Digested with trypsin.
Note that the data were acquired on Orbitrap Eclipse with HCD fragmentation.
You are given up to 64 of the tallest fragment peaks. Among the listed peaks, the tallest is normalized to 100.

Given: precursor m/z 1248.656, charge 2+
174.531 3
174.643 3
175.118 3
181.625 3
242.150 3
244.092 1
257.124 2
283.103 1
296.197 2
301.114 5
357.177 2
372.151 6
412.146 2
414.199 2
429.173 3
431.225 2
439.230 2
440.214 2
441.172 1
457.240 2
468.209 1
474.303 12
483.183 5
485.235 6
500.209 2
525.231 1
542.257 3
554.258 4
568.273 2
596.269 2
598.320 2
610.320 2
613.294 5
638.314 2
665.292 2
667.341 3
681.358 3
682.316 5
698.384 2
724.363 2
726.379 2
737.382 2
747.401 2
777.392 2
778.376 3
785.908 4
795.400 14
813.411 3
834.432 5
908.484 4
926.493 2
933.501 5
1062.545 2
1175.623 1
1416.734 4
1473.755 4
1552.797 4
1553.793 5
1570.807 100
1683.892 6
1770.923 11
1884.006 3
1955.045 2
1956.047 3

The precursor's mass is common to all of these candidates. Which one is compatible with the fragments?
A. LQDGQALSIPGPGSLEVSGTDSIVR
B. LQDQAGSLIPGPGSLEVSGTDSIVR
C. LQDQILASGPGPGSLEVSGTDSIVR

Option A, LQDGQALSIPGPGSLEVSGTDSIVR. Matches among the b and y ions: 24 for A, 20 for B and 17 for C.

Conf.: high
Peak labels:
175.12  y1
242.15  b2
244.09  int QD
257.12  int GQA
301.11  int QDG
357.18  b3
372.15  int DGQA
414.20  b4
429.17  int QDGQ
474.30  y4
525.23  b5-NH3
542.26  b5
596.27  b6-NH3
613.29  b6
698.38  a7
726.38  b7
737.38  y15^2
747.40  y7
777.39  y16-NH3^2
785.91  y16^2
795.40  b8-H2O
813.41  b8
834.43  y8
908.48  b9-H2O
926.49  b9
933.50  y9
1062.55  y10
1175.62  y11
1416.73  y14
1473.76  y15
1552.80  y16-H2O
1553.79  y16-NH3
1570.81  y16
1683.89  y17
1770.92  y18
1884.01  y19
1955.05  y20
1956.05  y20 13C